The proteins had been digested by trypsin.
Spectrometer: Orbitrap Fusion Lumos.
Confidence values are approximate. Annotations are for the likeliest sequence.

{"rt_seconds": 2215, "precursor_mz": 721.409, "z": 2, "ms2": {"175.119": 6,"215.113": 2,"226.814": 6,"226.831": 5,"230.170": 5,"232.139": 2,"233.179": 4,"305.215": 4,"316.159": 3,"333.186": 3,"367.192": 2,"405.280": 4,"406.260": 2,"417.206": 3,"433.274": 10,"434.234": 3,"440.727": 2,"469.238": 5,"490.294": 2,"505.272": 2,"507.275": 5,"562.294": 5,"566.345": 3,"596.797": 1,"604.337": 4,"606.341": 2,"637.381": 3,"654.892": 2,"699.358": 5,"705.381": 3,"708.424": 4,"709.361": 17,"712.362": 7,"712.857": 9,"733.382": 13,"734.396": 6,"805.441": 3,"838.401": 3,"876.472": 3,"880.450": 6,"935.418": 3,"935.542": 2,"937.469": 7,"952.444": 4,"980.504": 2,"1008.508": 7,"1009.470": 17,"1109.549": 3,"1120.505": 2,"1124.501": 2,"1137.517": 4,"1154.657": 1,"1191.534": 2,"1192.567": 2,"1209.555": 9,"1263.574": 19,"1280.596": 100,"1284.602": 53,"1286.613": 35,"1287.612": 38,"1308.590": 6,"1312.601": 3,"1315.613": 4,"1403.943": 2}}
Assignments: 305.215 (tag ion) | 507.275 (b2) | 566.345 (y2) | 606.341 (b3) | 637.381 (y3) | 654.892 (b7^2) | 708.424 (y4) | 734.396 (b4) | 805.441 (b5) | 876.472 (b6) | 935.542 (y6)
Peptide call: (tmtpro)-SDVQAAK(tmtpro)D [85%]; or something unlisted [15%]
Modifications: a TMTpro tag on the N-terminus and a TMTpro tag on K7
Formula: C49[13C]14H106N12[15N]4O21
Calculated mass: 1440.8070 Da
Matched intensity: 7%
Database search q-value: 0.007
Precursor neutral mass: 1440.803 Da